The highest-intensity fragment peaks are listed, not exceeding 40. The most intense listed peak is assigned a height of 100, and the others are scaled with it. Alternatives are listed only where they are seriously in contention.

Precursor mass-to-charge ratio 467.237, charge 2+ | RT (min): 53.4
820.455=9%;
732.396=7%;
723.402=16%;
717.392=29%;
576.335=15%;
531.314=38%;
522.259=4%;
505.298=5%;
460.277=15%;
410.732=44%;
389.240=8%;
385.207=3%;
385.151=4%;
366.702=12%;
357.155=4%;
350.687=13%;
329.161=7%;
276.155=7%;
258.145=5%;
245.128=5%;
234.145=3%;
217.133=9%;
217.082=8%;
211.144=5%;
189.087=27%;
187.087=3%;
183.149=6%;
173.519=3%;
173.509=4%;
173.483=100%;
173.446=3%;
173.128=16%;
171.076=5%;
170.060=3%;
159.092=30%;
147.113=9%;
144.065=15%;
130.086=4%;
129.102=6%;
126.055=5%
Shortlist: {"DTWAALEK": "99%"}
Mods: none | Calculated mass: 932.4603 Da | Backbone bonds with an ion: 6 of 7 | Observed mass: 932.459 Da
Ions assigned:
820.455=9% "unassigned";
732.396=7% "unassigned";
723.402=16% "unassigned";
717.392=29% "y6+";
576.335=15% "unassigned";
531.314=38% "y5+";
522.259=4% "unassigned";
505.298=5% "unassigned";
460.277=15% "y4+";
410.732=44% "unassigned";
389.240=8% "y3+";
385.207=3% "internal AALE";
385.151=4% "b3-H2O+";
366.702=12% "unassigned";
357.155=4% "unassigned";
350.687=13% "y6-NH3++";
329.161=7% "internal WAA";
276.155=7% "y2+";
258.145=5% "y2-H2O+";
245.128=5% "unassigned";
234.145=3% "unassigned";
217.133=9% "unassigned";
217.082=8% "b2+";
211.144=5% "unassigned";
189.087=27% "a2+";
187.087=3% "unassigned";
183.149=6% "unassigned";
173.519=3% "unassigned";
173.509=4% "unassigned";
173.483=100% "unassigned";
173.446=3% "unassigned";
173.128=16% "unassigned";
171.076=5% "unassigned";
170.060=3% "unassigned";
159.092=30% "immonium W";
147.113=9% "y1+";
144.065=15% "unassigned";
130.086=4% "y1-NH3+";
129.102=6% "y1-H2O+";
126.055=5% "unassigned"
Probably mixed in: IPFASIASK, 2+, precursor 467.27. Ions: b2+ 211.144, y2+ 234.145, y5+ 505.298, y6+ 576.335, y7+ 723.402, y8+ 820.455

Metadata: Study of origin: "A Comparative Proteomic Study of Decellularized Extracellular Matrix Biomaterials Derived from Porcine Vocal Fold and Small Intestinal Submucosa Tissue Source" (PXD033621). In terms of species, the sample is from Sus scrofa. The study compares the proteomes of decellularized extracellular matrix (dECM) biomaterials from two porcine tissue sources. Native vocal fold tissue, vocal fold dECM, and a commercial small intestinal submucosa dECM were each analysed in six runs. The sample: material: vocal fold; treatment: decellularized. Cleavage enzyme: trypsin. For these measurements the instrument was Orbitrap Fusion.